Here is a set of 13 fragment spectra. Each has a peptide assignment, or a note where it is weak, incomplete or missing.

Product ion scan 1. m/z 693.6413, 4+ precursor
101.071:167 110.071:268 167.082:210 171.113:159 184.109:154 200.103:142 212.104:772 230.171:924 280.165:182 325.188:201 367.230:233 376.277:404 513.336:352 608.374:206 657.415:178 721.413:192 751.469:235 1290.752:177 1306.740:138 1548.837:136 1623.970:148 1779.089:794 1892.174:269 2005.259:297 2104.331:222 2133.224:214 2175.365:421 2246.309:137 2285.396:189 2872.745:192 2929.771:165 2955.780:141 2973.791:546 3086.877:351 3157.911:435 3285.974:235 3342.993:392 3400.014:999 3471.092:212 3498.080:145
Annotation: [(110.071, "imm(H)"), (230.171, "cleaved tag"), (367.230, "b_5-H2O^2"), (376.277, "y_1"), (657.415, "y_4-CH4SO"), (721.413, "y_4"), (751.469, "b_5"), (1306.740, "b_10-H2O")]
Top hit: [TMT6plex]-GITLHPELFSIDNGLLTPTM[Oxidation]K[TMT6plex] - 60%; or something else - 40%

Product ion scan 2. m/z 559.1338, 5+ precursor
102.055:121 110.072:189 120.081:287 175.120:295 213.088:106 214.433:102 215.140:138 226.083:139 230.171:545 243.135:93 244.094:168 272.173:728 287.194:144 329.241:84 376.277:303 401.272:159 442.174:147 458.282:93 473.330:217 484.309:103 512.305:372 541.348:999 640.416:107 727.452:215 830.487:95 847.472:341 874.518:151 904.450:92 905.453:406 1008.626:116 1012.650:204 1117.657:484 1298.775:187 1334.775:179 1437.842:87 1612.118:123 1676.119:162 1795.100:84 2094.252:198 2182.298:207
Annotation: [(102.055, "imm(E)"), (175.120, "y_1"), (230.171, "cleaved tag"), (272.173, "y_2"), (287.194, "b_1"), (484.309, "a_3"), (512.305, "b_3"), (1012.650, "y_7"), (1437.842, "y_12"), (1795.100, "y_13"), (2094.252, "y_16")]
Top hit: [TMT6plex]-GPQVSGELK[TMT6plex]GPGVDVNLK[TMT6plex]GPR - 90%
Elemental formula: C115[13C]12H214N31[15N]3O35; Precursor error: +0.1 ppm; Matched intensity: 32%; Bonds covered: 8 of 20; Protein match: Neuroblast differentiation-associated protein AHNAK (AHNAK, Q09666)

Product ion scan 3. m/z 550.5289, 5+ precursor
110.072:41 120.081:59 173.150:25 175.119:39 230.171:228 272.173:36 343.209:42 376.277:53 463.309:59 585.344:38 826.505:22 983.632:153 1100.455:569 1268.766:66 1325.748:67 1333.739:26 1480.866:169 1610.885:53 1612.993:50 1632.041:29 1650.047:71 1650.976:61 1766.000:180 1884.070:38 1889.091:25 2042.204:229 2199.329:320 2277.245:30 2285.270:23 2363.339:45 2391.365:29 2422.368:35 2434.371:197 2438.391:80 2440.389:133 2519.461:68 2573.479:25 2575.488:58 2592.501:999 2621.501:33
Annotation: [(230.171, "cleaved tag"), (376.277, "y_1"), (1268.766, "y_11"), (1480.866, "b_10"), (2042.204, "b_16-NH3")]
Top hit: [TMT6plex]-EK[TMT6plex]PQANVPSALPSLPAGSGLK[TMT6plex] - 60%; or something else - 40%

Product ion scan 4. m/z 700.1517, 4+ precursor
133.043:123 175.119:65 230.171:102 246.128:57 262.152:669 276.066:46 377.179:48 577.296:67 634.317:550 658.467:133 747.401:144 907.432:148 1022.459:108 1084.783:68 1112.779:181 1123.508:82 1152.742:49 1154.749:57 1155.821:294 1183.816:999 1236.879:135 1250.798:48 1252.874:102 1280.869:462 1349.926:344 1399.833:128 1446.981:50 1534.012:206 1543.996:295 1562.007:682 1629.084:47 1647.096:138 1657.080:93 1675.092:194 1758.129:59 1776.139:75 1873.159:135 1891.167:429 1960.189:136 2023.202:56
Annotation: [(133.043, "imm(C(cam))"), (175.119, "y_1"), (230.171, "cleaved tag"), (262.152, "y_2"), (276.066, "int DC[Carbamidomethyl]"), (377.179, "y_3"), (577.296, "y_5"), (634.317, "y_6"), (658.467, "b_2"), (747.401, "y_7"), (907.432, "y_8"), (1022.459, "y_9"), (1084.783, "a_4"), (1112.779, "b_4"), (1123.508, "y_10"), (1155.821, "a_5"), (1183.816, "b_5"), (1252.874, "a_6"), (1280.869, "b_6"), (1534.012, "a_9"), (1543.996, "b_9-H2O"), (1562.007, "b_9"), (1647.096, "a_10"), (1657.080, "b_10-H2O"), (1675.092, "b_10"), (1758.129, "b_11-H2O"), (1776.139, "b_11"), (1873.159, "b_12-H2O"), (1891.167, "b_12")]
Top hit: [TMT6plex]-AK[TMT6plex]PK[TMT6plex]APPPSLTDC[Carbamidomethyl]IGTVDSR - 99%
Elemental formula: C114[13C]12H212N29[15N]3O36S; Precursor error: +0.0 ppm; Matched intensity: 86%; Bonds covered: 14 of 19; Protein match: Charged multivesicular body protein 5 (CHMP5, Q9NZZ3)

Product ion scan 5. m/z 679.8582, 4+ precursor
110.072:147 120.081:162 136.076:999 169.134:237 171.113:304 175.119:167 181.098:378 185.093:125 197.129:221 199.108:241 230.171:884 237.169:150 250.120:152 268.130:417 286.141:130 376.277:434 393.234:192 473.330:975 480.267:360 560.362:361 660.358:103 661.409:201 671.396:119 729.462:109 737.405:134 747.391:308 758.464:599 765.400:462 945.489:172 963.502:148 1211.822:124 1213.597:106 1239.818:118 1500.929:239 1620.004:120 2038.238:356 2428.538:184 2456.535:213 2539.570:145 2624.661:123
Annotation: [(136.076, "imm(Y)"), (169.134, "int PV-CO"), (171.113, "int PT-CO"), (181.098, "int PT-H2O"), (185.093, "int SP"), (197.129, "int PV"), (199.108, "int PT"), (230.171, "cleaved tag"), (237.169, "y_2^2"), (268.130, "int SPT-H2O"), (286.141, "int SPT"), (376.277, "y_1"), (393.234, "b_1"), (473.330, "y_2"), (480.267, "b_2"), (560.362, "y_3"), (660.358, "b_4-H2O"), (661.409, "y_4"), (737.405, "a_5"), (747.391, "b_5-H2O"), (758.464, "y_5"), (765.400, "b_5"), (945.489, "b_7-H2O"), (963.502, "b_7"), (1213.597, "b_9")]
Top hit: [TMT6plex]-YSPTSPTYSPTSPVYTPTSPK[TMT6plex] - 99%
Elemental formula: C119[13C]8H192N24[15N]2O39; Precursor error: -0.4 ppm; Matched intensity: 78%; Bonds covered: 10 of 20; Protein match: DNA-directed RNA polymerase II subunit RPB1 (POLR2A, P24928)

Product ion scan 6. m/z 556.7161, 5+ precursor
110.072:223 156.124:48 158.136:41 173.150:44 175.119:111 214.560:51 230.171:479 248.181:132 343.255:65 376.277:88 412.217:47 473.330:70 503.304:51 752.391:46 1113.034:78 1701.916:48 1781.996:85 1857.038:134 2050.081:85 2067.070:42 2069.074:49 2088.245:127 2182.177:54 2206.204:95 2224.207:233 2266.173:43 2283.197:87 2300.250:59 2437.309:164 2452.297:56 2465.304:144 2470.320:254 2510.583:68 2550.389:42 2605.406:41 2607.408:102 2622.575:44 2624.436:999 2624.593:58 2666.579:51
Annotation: nothing assigned
Top hit: no peptide assigned

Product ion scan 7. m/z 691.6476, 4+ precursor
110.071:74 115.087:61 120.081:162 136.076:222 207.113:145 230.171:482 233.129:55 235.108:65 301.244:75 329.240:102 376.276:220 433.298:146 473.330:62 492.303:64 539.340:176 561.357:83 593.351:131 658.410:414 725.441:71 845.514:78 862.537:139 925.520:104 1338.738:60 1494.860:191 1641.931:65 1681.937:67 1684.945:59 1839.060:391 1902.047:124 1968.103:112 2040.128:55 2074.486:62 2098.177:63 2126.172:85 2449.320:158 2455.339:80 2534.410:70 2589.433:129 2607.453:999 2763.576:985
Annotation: [(120.081, "imm(F)"), (136.076, "imm(Y)"), (230.171, "cleaved tag"), (301.244, "a_1"), (329.240, "b_1"), (376.276, "y_1"), (492.303, "b_2"), (539.340, "y_2"), (593.351, "b_3"), (725.441, "y_4"), (845.514, "b_5-NH3"), (862.537, "b_5"), (925.520, "y_6"), (1494.860, "y_9"), (1641.931, "y_10"), (1839.060, "b_11"), (1902.047, "y_12"), (1968.103, "b_12"), (2040.128, "y_13-H2O"), (2098.177, "a_14"), (2126.172, "b_14"), (2763.576, "precursor")]
Top hit: [TMT6plex]-VYTIRPYFPK[TMT6plex]DEASVYK[TMT6plex] - 99%
Elemental formula: C123[13C]12H206N25[15N]3O33; Precursor error: -0.1 ppm; Matched intensity: 59%; Bonds covered: 12 of 16; Protein match: Protein O-GlcNAcase (OGA, O60502)

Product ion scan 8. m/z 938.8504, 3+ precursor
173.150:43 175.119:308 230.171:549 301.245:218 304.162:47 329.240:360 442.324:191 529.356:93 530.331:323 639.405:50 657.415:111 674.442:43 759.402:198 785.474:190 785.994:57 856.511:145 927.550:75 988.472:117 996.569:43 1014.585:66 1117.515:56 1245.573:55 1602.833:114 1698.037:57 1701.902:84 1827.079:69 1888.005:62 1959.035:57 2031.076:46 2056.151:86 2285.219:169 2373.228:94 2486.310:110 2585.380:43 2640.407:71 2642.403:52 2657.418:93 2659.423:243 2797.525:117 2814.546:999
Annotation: [(175.119, "y_1"), (230.171, "cleaved tag"), (301.245, "a_1"), (304.162, "y_2"), (329.240, "b_1"), (442.324, "b_2"), (529.356, "b_3"), (530.331, "y_4"), (639.405, "b_4-H2O"), (657.415, "b_4"), (759.402, "y_6"), (785.474, "b_5"), (856.511, "b_6"), (927.550, "b_7"), (988.472, "y_9"), (996.569, "b_8-H2O"), (1014.585, "b_8"), (1117.515, "y_10"), (1245.573, "y_11"), (1602.833, "y_12"), (1698.037, "b_12"), (1701.902, "y_13"), (1827.079, "b_13"), (1888.005, "y_15"), (1959.035, "y_16"), (2056.151, "b_16"), (2285.219, "b_18"), (2373.228, "y_20"), (2486.310, "y_21"), (2814.546, "precursor")]
Top hit: [TMT6plex]-VLSQQAASVVK[TMT6plex]QEGGDNDLIER - 99%
Elemental formula: C114[13C]8H206N32[15N]2O41; Precursor error: +0.2 ppm; Matched intensity: 86%; Bonds covered: 17 of 21; Protein match: Adenylosuccinate lyase (ADSL, P30566)

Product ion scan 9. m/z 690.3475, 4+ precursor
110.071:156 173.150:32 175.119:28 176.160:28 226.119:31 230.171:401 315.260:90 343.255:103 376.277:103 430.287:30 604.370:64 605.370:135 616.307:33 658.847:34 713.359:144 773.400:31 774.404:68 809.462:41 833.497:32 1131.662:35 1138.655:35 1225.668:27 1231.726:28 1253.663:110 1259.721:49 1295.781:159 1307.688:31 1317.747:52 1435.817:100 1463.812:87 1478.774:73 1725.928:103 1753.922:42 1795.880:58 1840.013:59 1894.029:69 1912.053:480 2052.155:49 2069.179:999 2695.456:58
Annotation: [(110.071, "imm(H)"), (175.119, "y_1"), (230.171, "cleaved tag"), (616.307, "y_5"), (713.359, "y_6"), (833.497, "b_3"), (1225.668, "a_7"), (1253.663, "b_7"), (1478.774, "b_9"), (1795.880, "b_12")]
Top hit: [TMT6plex]-MK[TMT6plex]DFGSEPQMADHLPPQESR - 90%
Elemental formula: C113[13C]8H190N30[15N]2O37S2; Precursor error: -0.4 ppm; Matched intensity: 25%; Bonds covered: 7 of 19; Protein match: YLP motif-containing protein 1 (YLPM1, P49750)

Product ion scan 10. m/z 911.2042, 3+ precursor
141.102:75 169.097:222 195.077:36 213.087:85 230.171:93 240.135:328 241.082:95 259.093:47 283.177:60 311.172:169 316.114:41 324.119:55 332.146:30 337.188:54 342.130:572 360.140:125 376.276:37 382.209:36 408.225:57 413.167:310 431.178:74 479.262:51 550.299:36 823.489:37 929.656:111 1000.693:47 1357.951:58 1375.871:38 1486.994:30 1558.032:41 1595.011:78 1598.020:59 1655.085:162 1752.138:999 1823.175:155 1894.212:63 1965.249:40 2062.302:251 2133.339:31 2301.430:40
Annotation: [(141.102, "int AP-CO"), (169.097, "int AP"), (230.171, "cleaved tag"), (240.135, "int APA"), (241.082, "b_2-H2O"), (259.093, "b_2"), (311.172, "int APAA"), (332.146, "a_3"), (337.188, "int PAAP"), (342.130, "b_3-H2O"), (360.140, "b_3"), (376.276, "y_1"), (408.225, "int PAAPA"), (413.167, "b_4-H2O"), (431.178, "b_4"), (479.262, "int PAAPAA"), (823.489, "int PPAEK[TMT6plex]A"), (929.656, "y_4"), (1000.693, "y_5"), (1357.951, "y_6"), (1486.994, "y_7"), (1558.032, "y_8"), (1655.085, "y_9"), (1752.138, "y_10"), (1823.175, "y_11"), (1894.212, "y_12"), (1965.249, "y_13"), (2062.302, "y_14"), (2133.339, "y_15"), (2301.430, "y_17")]
Top hit: [Acetyl]-SETAPAAPAAAPPAEK[TMT6plex]APVK[TMT6plex]K[TMT6plex] - 99%
Elemental formula: C115[13C]12H210N27[15N]3O35; Precursor error: +0.7 ppm; Matched intensity: 89%; Bonds covered: 16 of 20; Protein match: Histone H1.2 (H1-2, P16403)

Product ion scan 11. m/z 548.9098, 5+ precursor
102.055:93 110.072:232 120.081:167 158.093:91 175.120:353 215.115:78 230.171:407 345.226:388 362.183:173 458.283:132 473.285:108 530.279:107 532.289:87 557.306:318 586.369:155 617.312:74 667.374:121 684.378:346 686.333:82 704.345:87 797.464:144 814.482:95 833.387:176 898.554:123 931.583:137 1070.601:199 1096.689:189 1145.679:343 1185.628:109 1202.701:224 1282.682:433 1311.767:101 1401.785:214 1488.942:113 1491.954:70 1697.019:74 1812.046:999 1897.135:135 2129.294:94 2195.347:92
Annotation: [(110.072, "imm(H)"), (158.093, "y_1-NH3"), (175.120, "y_1"), (230.171, "cleaved tag"), (345.226, "y_3"), (557.306, "y_5"), (667.374, "int DGHK[TMT6plex]"), (931.583, "b_4"), (1145.679, "b_6"), (1202.701, "b_7"), (1401.785, "y_10"), (1697.019, "b_9"), (1812.046, "b_10")]
Top hit: [TMT6plex]-LAC[Carbamidomethyl]K[TMT6plex]VDGHK[TMT6plex]DIQMPDGIR - 99%
Elemental formula: C110[13C]12H205N30[15N]3O33S2; Precursor error: -0.2 ppm; Matched intensity: 51%; Bonds covered: 9 of 17; Protein match: Cytoplasmic dynein 1 heavy chain 1 (DYNC1H1, Q14204)

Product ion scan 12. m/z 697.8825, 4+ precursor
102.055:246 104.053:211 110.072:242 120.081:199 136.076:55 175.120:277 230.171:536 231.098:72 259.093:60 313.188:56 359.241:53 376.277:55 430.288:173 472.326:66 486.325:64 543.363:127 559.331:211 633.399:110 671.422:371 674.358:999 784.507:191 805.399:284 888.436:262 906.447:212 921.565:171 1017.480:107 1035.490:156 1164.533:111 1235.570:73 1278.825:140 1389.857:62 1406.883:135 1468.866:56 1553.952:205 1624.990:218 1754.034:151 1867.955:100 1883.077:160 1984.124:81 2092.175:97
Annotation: [(102.055, "imm(E)"), (104.053, "imm(M)"), (110.072, "imm(H)"), (120.081, "imm(F)"), (175.120, "y_1"), (230.171, "cleaved tag"), (231.098, "int TE"), (259.093, "int EE"), (313.188, "int IQA"), (359.241, "y_3"), (430.288, "b_2"), (472.326, "y_4"), (486.325, "int QK[TMT6plex]"), (543.363, "y_5"), (559.331, "b_3"), (633.399, "int FQK[TMT6plex]"), (671.422, "y_6"), (674.358, "b_4"), (784.507, "y_7"), (805.399, "b_5"), (888.436, "b_6-H2O"), (906.447, "b_6"), (921.565, "y_8"), (1017.480, "b_7-H2O"), (1035.490, "b_7"), (1164.533, "b_8"), (1235.570, "b_9"), (1278.825, "y_9"), (1389.857, "y_10-NH3"), (1406.883, "y_10"), (1553.952, "y_11"), (1624.990, "y_12"), (1754.034, "y_13"), (1867.955, "b_12"), (1883.077, "y_14"), (1984.124, "y_15")]
Top hit: [TMT6plex]-SIEDMTEEAFQK[TMT6plex]HIQALAIR - 99%
Elemental formula: C117[13C]8H204N30[15N]2O37S; Precursor error: +0.5 ppm; Matched intensity: 96%; Bonds covered: 17 of 19; Protein match: Insulin-degrading enzyme (IDE, P14735)

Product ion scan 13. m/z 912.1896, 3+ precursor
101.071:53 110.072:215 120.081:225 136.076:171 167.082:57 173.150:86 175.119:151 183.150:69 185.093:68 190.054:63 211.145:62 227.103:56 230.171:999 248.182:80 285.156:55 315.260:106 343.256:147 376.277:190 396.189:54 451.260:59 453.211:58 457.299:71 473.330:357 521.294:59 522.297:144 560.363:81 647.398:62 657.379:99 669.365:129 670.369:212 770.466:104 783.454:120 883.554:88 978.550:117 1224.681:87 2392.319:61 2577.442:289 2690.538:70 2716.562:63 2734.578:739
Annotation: [(120.081, "imm(F)"), (230.171, "cleaved tag"), (315.260, "a_1"), (343.256, "b_1"), (376.277, "y_1"), (457.299, "b_2"), (473.330, "y_2"), (560.363, "y_3"), (647.398, "y_4"), (657.379, "b_4"), (770.466, "b_5"), (883.554, "b_6"), (978.550, "y_7"), (2392.319, "y_20"), (2734.578, "precursor")]
Top hit: [TMT6plex]-INAELLFRPTALSTPSFSSPK[TMT6plex] - 99%
Elemental formula: C120[13C]8H206N28[15N]2O35; Precursor error: -0.0 ppm; Matched intensity: 58%; Bonds covered: 10 of 20; Protein match: MORC family CW-type zinc finger protein 3 (MORC3, Q14149)

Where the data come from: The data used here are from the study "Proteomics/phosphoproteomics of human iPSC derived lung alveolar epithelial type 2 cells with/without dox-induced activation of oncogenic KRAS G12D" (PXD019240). The sample was prepared from Homo sapiens. Cleavage enzyme: trypsin. Analysis was carried out on Q Exactive HF-X. These are deconvoluted peaks, so an ion of higher charge, the precursor included, can appear at its 1+ m/z.